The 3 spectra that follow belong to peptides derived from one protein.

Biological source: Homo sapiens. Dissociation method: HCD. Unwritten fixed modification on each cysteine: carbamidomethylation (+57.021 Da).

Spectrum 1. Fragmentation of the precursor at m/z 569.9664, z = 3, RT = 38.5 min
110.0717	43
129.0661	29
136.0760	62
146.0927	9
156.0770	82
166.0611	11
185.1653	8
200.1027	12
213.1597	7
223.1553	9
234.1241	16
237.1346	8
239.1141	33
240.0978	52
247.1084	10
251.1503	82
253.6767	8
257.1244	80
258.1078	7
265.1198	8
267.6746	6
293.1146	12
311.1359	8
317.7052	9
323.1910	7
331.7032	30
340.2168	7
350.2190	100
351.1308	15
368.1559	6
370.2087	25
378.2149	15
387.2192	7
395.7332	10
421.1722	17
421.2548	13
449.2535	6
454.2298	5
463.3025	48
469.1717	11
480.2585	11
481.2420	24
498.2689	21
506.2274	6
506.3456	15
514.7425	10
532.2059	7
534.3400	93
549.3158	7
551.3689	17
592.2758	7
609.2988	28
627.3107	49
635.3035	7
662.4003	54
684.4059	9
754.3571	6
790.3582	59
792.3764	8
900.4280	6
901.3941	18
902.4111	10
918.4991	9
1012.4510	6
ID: LHVLAQQQYEQLTH
Certainty: firm, 99%
Labelled peaks: y1+ (156.08), y2+ (257.12), y2++ (129.07), y3+ (370.21), y4+ (498.27), y5+ (627.31), b2+ (251.15), b3+ (350.22), b4+ (463.30), b5+ (534.34), b5++ (267.67), b6+ (662.40), b6++ (331.70), b7++ (395.73), y2-H2O+ (239.11), y4-H2O+ (480.26), y4-NH3+ (481.24), y5-H2O+ (609.30), y7-H2O+ (900.43), y8-H2O++ (514.74), b6-NH3++ (323.19), b7-NH3++ (387.22), a2+ (223.16), a5+ (506.35), internal-VL-CO (185.17), internal-AQ (200.10), internal-VL (213.16), internal-HV (237.13), internal-EQ-H2O (240.10), internal-EQ (258.11), internal-YE-CO (265.12), internal-YE (293.11), internal-QYE (421.17), internal-HVLA (421.25), Imm-H (110.07), Imm-Y (136.08)

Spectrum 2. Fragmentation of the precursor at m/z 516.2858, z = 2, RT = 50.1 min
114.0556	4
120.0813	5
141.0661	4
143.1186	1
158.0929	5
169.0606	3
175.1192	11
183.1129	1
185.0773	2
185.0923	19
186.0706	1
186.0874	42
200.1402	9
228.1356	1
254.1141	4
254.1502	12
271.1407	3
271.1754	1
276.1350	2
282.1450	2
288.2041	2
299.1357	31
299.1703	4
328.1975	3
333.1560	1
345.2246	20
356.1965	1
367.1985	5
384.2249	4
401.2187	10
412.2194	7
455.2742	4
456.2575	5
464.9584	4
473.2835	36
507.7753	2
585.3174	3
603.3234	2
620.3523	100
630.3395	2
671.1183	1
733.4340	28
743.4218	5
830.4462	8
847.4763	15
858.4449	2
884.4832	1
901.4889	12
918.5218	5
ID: [Acetyl]-AANIFQGIR
Certainty: firm, 99%
Labelled peaks: y1+ (175.12), y2+ (288.20), y3+ (345.22), y4+ (473.28), y5+ (620.35), y6+ (733.43), y7+ (847.48), y8+ (918.52), b1+ (114.06), b2+ (185.09), b3+ (299.14), b4+ (412.22), y1-NH3+ (158.09), y2-NH3+ (271.18), y3-NH3+ (328.20), y4-H2O+ (455.27), y4-NH3+ (456.26), y5-NH3+ (603.32), y7-NH3+ (830.45), y8-NH3+ (901.49), a3+ (271.14), a4+ (384.22), precursor-NH3++ (507.78), internal-AN (186.09), internal-NI-CO (200.14), internal-NI (228.14), internal-FQ (276.14), internal-ANI (299.17), internal-FQG (333.16), Imm-F (120.08)

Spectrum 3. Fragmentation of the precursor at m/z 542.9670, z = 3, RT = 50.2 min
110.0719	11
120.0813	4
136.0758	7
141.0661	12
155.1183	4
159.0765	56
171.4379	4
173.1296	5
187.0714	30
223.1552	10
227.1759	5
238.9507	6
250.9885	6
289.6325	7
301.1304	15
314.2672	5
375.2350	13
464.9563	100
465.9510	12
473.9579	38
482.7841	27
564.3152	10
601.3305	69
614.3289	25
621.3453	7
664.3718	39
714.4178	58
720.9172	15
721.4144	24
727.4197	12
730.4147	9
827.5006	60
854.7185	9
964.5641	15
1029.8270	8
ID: DALSIYHILPETVR
Certainty: firm, 99%
Labelled peaks: y3+ (375.24), y5+ (601.33), y6+ (714.42), y7+ (827.50), y8+ (964.56), y8++ (482.78), y9++ (564.32), y11++ (664.37), y12++ (720.92), b2+ (187.07), a2+ (159.08), internal-IL (227.18), internal-YH (301.13), Imm-H (110.07), Imm-Y (136.08), y12++ 13C (721.41)

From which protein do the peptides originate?
Putative methyltransferase NSUN7 (NSUN7, Q8NE18).

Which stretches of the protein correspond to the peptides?
AANIFQGIR (50-58), DALSIYHILPETVR (180-193), LHVLAQQQYEQLTH (411-424).

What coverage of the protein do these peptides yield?
37 of 718 residues covered (5%).